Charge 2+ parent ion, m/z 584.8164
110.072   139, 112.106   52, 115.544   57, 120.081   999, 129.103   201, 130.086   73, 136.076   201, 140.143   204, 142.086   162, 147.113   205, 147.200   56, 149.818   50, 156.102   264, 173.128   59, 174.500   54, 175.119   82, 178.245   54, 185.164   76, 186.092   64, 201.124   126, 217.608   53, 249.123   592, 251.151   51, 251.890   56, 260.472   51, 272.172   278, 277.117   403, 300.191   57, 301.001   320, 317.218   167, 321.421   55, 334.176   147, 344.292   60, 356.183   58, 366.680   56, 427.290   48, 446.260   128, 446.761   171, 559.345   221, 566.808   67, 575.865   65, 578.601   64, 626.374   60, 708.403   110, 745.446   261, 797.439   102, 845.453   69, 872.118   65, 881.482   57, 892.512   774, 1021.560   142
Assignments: 147.113 (y1+) | 317.218 (y3+) | 446.260 (y4+) | 559.345 (y5+) | 745.446 (y6+) | 892.512 (y7+) | 446.761 (y7++) | 1021.560 (y8+) | 277.117 (b2+) | 129.103 (y1-H2O+) | 130.086 (y1-NH3+) | 300.191 (y3-NH3+) | 249.123 (a2+) | 334.176 (int. FK(cm)) | 120.081 (immonium F)
Peptide call: FEFK(cm)IEGLK (leaning, 75%)
Observed mass: 1167.618 Da

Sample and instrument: The origin of the sample is Frankliniella sp. BIOUG14947-G11. Whole thrips ground in liquid nitrogen, urea lysis, TCA precipitation, trypsin digestion, anti-L-lactyllysine antibody immunoaffinity enrichment; nanoLC reversed-phase C18, 60 min gradient, Orbitrap data-dependent MS/MS (HCD). Recorded for this sample: material: whole insect; extract: anti-lactyllysine immunoaffinity enrichment. The proteins had been digested by trypsin. MS instrument: Q Exactive HF | fragmentation: HCD.